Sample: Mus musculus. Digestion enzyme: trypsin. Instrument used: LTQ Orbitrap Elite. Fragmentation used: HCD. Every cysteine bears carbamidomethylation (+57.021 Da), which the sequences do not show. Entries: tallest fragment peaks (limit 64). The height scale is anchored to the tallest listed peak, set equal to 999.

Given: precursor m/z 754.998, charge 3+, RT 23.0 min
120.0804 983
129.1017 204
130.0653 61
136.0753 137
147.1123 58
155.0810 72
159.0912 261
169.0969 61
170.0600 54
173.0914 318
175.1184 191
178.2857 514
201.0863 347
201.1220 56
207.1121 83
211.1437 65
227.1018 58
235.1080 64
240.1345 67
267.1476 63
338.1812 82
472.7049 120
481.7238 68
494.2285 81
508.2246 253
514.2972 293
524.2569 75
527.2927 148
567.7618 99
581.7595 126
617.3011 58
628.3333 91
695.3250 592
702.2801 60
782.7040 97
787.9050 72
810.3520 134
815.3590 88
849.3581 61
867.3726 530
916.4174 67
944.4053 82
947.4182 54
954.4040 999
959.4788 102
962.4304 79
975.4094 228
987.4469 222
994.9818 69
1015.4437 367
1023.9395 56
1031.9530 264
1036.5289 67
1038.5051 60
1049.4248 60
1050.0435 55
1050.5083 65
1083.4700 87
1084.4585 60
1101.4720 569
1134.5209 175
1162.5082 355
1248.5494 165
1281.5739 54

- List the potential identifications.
  1. AEIGRPCCAFFSGDGNWYR [confident, 99%]

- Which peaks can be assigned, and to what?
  {"y8": 954.4040, "imm F": 120.0804, "y5": 695.3250, "y9": 1101.4720, "y7": 867.3726, "b9": 1015.4437, "b10": 1162.5082, "b2": 201.0863, "a2": 173.0914, "y17(2+)": 1031.9530, "imm W": 159.0912, "b9(2+)": 508.2246, "y16(2+)": 975.4094, "a9": 987.4469, "y1": 175.1184, "a10": 1134.5209, "y10": 1248.5494, "b5": 527.2927, "imm Y": 136.0753, "y6": 810.3520, "b10(2+)": 581.7595, "b8(2+)": 472.7049, "y9-H2O": 1083.4700, "internal-FS-CO": 207.1121, "b8": 944.4053, "y2": 338.1812, "y3": 524.2569, "internal-FS": 235.1080, "y7-H2O": 849.3581}

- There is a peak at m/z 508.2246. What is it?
  m/z 508.2246: b9(2+), the first 9 residues (AEIGRPCCA), charge 2+.

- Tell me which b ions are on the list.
  b2, b5, b8, b9 and b10.

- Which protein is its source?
  Tudor domain-containing protein 1 (Tdrd1, Q99MV1), residues 757 to 775.

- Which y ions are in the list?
  y1, y2, y3, y5, y6, y7, y8, y9, y10, y16 and y17.